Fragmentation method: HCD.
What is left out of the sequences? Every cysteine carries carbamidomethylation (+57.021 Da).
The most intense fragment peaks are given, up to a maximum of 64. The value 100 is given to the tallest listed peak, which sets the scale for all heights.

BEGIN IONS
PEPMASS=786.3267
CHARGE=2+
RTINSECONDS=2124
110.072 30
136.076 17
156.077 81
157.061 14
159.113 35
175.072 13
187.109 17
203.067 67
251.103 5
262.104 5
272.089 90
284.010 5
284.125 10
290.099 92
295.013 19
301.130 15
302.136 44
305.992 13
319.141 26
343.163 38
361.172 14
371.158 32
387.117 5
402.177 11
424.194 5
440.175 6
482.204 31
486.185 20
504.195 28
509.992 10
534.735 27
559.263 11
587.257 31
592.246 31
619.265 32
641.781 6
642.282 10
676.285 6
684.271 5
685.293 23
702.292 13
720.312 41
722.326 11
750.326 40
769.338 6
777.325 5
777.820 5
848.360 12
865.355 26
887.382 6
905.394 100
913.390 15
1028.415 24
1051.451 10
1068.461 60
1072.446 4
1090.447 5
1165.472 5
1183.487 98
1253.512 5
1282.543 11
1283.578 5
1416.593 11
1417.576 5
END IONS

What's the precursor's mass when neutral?
The value is 1570.639 Da, the product of (m/z − 1.00728) and 2.

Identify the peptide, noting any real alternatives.
SDSVDYGQTHYYH, probability 0.99

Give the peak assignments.
156.077  y1
319.141  y2
482.204  y3
619.265  y4
720.312  y5
905.394  y7
1068.461  y8
534.735  y8²⁺
1183.487  y9
592.246  y9²⁺
1282.543  y10
641.781  y10²⁺
685.293  y11²⁺
203.067  b2
290.099  b3
504.195  b5
1090.447  b10
1253.512  b11
301.130  y2-H2O
887.382  y7-H2O
1165.472  y9-H2O
676.285  y11-H2O²⁺
272.089  b3-H2O
371.158  b4-H2O
486.185  b5-H2O
1072.446  b10-H2O
175.072  a2
262.104  a3
777.325  prec-H2O²⁺
777.820  prec-NH3²⁺
159.113  internal SV-CO
187.109  internal SV
284.125  internal DSV-H2O
302.136  internal DSV
402.177  internal THY
424.194  internal GQTH
110.072  imm. H
136.076  imm. Y

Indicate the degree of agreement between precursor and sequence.
Using the theoretical m/z of 786.3235, one obtains an error of +4.1 ppm.

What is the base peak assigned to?
The signal at m/z 905.394 is annotated y7: the last 7 residues (GQTHYYH), charge 1+.

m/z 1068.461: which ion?
That peak, m/z 1068.461, is y8: the last 8 residues (YGQTHYYH), charge 1+.

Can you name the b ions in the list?
b2, b3, b5, b10 and b11.